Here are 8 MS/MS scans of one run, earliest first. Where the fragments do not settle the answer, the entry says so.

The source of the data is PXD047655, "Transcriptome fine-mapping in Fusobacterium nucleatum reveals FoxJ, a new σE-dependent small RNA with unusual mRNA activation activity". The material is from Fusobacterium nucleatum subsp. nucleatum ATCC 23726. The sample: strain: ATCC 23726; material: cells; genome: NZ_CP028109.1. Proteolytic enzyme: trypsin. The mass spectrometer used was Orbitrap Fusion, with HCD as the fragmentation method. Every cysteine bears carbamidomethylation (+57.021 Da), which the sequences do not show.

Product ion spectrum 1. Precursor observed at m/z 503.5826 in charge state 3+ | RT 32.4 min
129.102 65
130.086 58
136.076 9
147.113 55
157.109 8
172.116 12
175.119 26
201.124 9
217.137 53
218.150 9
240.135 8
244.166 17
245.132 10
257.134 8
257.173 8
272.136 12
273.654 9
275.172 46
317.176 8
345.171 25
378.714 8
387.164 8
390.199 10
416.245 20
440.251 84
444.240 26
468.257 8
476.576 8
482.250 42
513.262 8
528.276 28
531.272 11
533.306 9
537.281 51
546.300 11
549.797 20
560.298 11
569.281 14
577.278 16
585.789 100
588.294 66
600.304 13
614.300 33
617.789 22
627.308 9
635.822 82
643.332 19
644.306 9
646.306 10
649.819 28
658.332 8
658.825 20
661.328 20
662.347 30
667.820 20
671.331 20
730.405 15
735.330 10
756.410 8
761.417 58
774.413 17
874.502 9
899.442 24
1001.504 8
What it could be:
#1 RGMVSGM(+15.99)IDRN(+0.98)GAK | highly likely
Calculated mass: 1507.7235 Da
Mass error: +1.6 ppm
Peaks accounted for: 588.294 [b6]; 129.102 [y1-H2O]; 130.086 [y1-NH3]; 147.113 [y1]; 275.172 [y3]; 482.250 [prec-CH4SO+++]; 444.240 [b4]; 345.171 [b3]; 899.442 [b9-CH4SO]; 617.789 [b11++]; 661.328 [y6]; 667.820 [y13-H2O++]; 416.245 [a4]; 671.331 [b7-CH4SO]; 774.413 [y7]; 531.272 [b5]; 560.298 [a6]; 546.300 [y5]; 390.199 [y4]; 646.306 [b12++]; 735.330 [b7]; 218.150 [y2]; 201.124 [y2-NH3]; 644.306 [y6-NH3]; 273.654 [y5++]; 513.262 [b5-H2O]; 387.164 [int(DRN(+0.98))]; 1001.504 [y10-CH4SO]; 317.176 [a3]; 257.134 [b5-H2O++]

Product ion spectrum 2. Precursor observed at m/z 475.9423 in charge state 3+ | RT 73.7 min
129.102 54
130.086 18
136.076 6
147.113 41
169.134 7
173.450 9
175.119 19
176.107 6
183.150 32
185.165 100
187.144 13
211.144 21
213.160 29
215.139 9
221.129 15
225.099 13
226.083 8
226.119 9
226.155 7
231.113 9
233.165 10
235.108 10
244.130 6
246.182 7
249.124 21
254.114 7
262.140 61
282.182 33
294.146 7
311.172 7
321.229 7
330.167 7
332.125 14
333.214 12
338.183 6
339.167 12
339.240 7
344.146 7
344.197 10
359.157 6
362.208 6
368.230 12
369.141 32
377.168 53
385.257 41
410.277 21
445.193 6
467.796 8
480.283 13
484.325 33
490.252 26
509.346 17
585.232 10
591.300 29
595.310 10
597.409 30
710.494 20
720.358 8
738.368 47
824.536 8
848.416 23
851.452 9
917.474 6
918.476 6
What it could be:
#1 KPIAVPS(-18.01)GVDFSVK | less likely
Peaks accounted for: 129.102 [y1-H2O]; 147.113 [y1]; 410.277 [b4]; 130.086 [y1-NH3]; 509.346 [b5]; 480.283 [y4]; 333.214 [y3]; 595.310 [y5]; 226.155 [b2]; 321.229 [b3-H2O]; 339.240 [b3]; 246.182 [y2]; 918.476 [y9 M+1]; 917.474 [y9]

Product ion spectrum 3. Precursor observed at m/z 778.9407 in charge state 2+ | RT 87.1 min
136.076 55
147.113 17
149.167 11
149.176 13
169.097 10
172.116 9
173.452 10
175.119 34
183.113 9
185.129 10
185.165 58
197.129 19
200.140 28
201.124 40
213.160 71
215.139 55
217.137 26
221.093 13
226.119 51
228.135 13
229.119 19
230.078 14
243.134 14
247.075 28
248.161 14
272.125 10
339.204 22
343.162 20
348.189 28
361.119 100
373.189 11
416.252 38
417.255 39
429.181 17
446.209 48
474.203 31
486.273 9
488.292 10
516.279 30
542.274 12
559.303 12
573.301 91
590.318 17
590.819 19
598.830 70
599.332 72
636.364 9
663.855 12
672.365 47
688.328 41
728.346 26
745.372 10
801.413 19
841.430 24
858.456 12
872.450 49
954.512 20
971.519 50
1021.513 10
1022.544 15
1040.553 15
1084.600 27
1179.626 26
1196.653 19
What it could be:
#1 IVFPQILGENNRR at M+1 | almost certain
Calculated mass: 1554.8631 Da
Peaks accounted for: 599.332 [y10++ M+1]; 213.160 [b2]; 598.830 [y10++]; 185.165 [a2]; 672.365 [y11++]; 175.119 [y1]; 728.346 [y6-NH3]; 1179.626 [y10-NH3]; 841.430 [y7-NH3]; 339.204 [int(PQI)]; 954.512 [y8-NH3]; 590.819 [y10-NH3++ M+1]; 1196.653 [y10]; 590.318 [y10-NH3++]; 663.855 [y11-NH3++]; 559.303 [y4]; 858.456 [y7]; 542.274 [y4-NH3]; 373.189 [y6++]; 745.372 [y6]; 486.273 [y8++]

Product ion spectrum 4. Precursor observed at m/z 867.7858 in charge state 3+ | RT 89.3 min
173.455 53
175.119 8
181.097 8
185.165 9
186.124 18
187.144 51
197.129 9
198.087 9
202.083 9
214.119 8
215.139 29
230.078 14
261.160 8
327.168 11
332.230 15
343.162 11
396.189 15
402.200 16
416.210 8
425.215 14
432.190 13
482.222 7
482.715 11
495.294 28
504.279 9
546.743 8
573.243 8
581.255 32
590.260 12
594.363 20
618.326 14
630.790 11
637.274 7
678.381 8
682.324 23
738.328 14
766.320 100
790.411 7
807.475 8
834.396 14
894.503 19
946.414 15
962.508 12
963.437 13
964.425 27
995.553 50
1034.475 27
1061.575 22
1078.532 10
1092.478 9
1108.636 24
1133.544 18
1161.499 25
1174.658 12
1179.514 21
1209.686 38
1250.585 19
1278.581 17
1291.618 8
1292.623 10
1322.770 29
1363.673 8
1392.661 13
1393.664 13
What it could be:
#1 MYRDAEPTQSVLTITSNVVYGKK at M+1 | almost certain
Calculated mass: 2599.3316 Da
Peaks accounted for: 766.320 [b6]; 187.144 [int(LT-CO)]; 995.553 [y9]; 1209.686 [y11]; 581.255 [b10-H2O++]; 1322.770 [y12]; 215.139 [int(LT)]; 495.294 [y4]; 964.425 [b8]; 1161.499 [b10-H2O]; 1108.636 [y10]; 1179.514 [b10]; 594.363 [y5]; 894.503 [y8]; 1250.585 [a11]; 186.124 [int(GK)]; 1278.581 [b11]; 402.200 [int(TSNV)]; 332.230 [y3]; 946.414 [b8-H2O]; 738.328 [a6]; 432.190 [b7++]; 590.260 [b10++]; 630.790 [b11-H2O++]; 482.715 [b8++]; 327.168 [int(PTQ)]; 1092.478 [b9]; 202.083 [int(SN)]; 197.129 [int(LT-H2O)]; 807.475 [y7]; 546.743 [b9++]; 214.119 [int(NV)]; 637.274 [b5]

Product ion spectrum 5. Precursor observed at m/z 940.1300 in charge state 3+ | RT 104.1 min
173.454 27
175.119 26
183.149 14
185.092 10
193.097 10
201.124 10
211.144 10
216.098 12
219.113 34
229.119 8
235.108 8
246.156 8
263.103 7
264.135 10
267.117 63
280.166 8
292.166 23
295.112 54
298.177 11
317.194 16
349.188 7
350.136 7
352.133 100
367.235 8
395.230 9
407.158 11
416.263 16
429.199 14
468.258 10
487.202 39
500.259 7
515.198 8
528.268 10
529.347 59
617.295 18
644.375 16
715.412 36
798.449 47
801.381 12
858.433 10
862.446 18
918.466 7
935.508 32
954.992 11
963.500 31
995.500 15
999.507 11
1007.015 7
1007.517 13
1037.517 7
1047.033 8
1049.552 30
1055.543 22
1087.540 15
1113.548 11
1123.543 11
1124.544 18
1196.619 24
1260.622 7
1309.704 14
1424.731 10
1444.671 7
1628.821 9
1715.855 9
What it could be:
#1 YMGYKPSPLSGFDLFNHM(+15.99)ADIVAAR at M+2 | almost certain
Calculated mass: 2815.3462 Da
Peaks accounted for: 352.133 [b3]; 267.117 [a2]; 529.347 [y5]; 295.112 [b2]; 798.449 [y8-CH4SO]; 487.202 [a4]; 715.412 [y7]; 935.508 [y9-CH4SO]; 963.500 [y18-CH4SO++]; 1049.552 [y10-CH4SO]; 175.119 [y1]; 1196.619 [y11-CH4SO]; 292.166 [int(YK)]; 1055.543 [y20-CH4SO++]; 1124.544 [b10]; 617.295 [int(PLSGFD)]; 862.446 [y8]; 317.194 [y3]; 416.263 [y4]; 644.375 [y6]; 1087.540 [y20++]; 995.500 [y18++]; 183.149 [int(PL-CO)]; 1309.704 [y12-CH4SO]; 298.177 [int(SPL)]; 999.507 [y9]; 1113.548 [y10]; 407.158 [int(SGFD)]; 201.124 [int(LS)]; 211.144 [int(PL)]; 185.092 [int(PS)]; 1424.731 [y13-CH4SO]; 468.258 [y9-CH4SO++]; 395.230 [int(PSPL)]; 1715.855 [y16-CH4SO]; 1628.821 [y15-CH4SO]; 246.156 [y2]; 235.108 [int(FD-CO)]; 515.198 [b4]; 229.119 [int(DL)]; 280.166 [int(SPL-H2O)]; 500.259 [y9++]; 1260.622 [y11]; 1037.517 [b9]; 349.188 [int(GYK)]; 263.103 [int(FD)]

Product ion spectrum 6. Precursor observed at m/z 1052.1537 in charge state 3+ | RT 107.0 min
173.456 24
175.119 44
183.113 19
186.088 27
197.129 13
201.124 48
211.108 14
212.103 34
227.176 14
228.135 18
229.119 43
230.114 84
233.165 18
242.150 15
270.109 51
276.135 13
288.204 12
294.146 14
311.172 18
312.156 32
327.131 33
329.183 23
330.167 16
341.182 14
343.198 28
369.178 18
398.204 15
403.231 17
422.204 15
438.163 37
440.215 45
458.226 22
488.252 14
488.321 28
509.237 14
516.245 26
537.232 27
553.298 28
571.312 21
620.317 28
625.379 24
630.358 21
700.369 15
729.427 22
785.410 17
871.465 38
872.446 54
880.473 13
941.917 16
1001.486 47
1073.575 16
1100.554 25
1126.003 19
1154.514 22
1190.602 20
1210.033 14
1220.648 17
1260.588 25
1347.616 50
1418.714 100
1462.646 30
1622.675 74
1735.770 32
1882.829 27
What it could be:
#1 EVTQLFQGPGDVFICDSCVESCHSLLR at M+1 | almost certain
Calculated mass: 3152.4365 Da
Peaks accounted for: 230.114 [int(TQ)]; 1622.675 [y13]; 872.446 [y7]; 270.109 [int(PGD)]; 1347.616 [y11]; 201.124 [a2]; 1001.486 [y8]; 440.215 [b4-H2O]; 175.119 [y1]; 229.119 [b2]; 212.103 [int(GPG)]; 327.131 [int(GPGD)]; 312.156 [b3-H2O]; 1735.770 [y14]; 1462.646 [y12]; 343.198 [int(TQL)]; 488.321 [y4]; 553.298 [b5-H2O]; 1882.829 [y15]; 186.088 [int(QG)]; 516.245 [int(PGDVF)]; 1260.588 [y10]; 1100.554 [y9]; 625.379 [y5]; 329.183 [int(VTQ)]; 1154.514 [y20++]; 458.226 [b4]; 571.312 [b5]; 1126.003 [y19++]; 369.178 [int(PGDV)]; 311.172 [int(VTQ-H2O)]; 785.410 [y6]; 330.167 [b3]; 941.917 [y15++]; 242.150 [int(QL)]; 700.369 [b6-H2O]; 1210.033 [y21-NH3++]; 211.108 [b2-H2O]; 227.176 [int(LL)]; 276.135 [int(FQ)]; 288.204 [y2]

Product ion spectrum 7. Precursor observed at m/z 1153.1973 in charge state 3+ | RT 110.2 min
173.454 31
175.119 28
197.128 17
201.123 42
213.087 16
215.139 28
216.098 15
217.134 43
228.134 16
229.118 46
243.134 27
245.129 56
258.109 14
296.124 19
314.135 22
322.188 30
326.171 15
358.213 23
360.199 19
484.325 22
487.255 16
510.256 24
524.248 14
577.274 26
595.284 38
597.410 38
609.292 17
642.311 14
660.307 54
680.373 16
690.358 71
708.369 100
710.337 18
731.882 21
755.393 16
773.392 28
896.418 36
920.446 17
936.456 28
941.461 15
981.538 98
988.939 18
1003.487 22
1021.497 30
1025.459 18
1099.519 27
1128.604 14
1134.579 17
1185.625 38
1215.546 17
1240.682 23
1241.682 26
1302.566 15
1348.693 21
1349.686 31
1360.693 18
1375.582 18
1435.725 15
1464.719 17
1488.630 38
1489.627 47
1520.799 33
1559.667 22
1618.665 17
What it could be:
#1 ALHGDTIPDTLTNLAEAVAGEN(+0.98)YEWTDM(+15.99)YTK at M+1 | more likely than not
#2 ALHGDTIPDTLTNLAEAVAGENYEWTDM(+15.99)YTK at M+2 | less likely
Peaks accounted for for the first candidate: 708.369 [b7]; 690.358 [b7-H2O]; 595.284 [b6]; 896.418 [y7-CH4SO]; 1021.497 [b10]; 322.188 [b3]; 577.274 [b6-H2O]; 1003.487 [b10-H2O]; 314.135 [int(PDT)]; 731.882 [b14++]; 296.124 [int(PDT-H2O)]; 710.337 [y6-CH4SO]; 1025.459 [y8-CH4SO]; 1134.579 [b11]; 609.292 [y5-CH4SO]; 920.446 [b9]; 228.134 [int(VAG)]; 680.373 [a7]; 326.171 [int(IPD)]; 258.109 [int(AGE)]; 642.311 [int(PDTLTN)]

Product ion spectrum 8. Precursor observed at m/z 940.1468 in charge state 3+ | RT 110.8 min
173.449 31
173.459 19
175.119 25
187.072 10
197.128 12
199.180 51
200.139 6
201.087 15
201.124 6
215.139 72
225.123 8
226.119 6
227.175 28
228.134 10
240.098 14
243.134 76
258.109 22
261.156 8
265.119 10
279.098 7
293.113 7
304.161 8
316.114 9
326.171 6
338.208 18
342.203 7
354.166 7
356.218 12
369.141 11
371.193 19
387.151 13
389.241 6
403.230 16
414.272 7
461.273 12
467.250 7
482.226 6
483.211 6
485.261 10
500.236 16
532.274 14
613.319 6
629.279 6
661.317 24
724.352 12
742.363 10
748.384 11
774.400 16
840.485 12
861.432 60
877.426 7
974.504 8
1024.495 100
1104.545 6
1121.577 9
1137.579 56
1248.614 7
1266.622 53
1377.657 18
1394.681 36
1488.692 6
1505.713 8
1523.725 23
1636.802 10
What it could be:
#1 LIAEYDYLTNKFELNLEGTESLNK at M+1 | more likely than not
Peaks accounted for: 199.180 [a2]; 227.175 [b2]; 461.273 [y4]; 748.384 [y7]; 261.156 [y2]; 877.426 [y8]; 1104.545 [y10]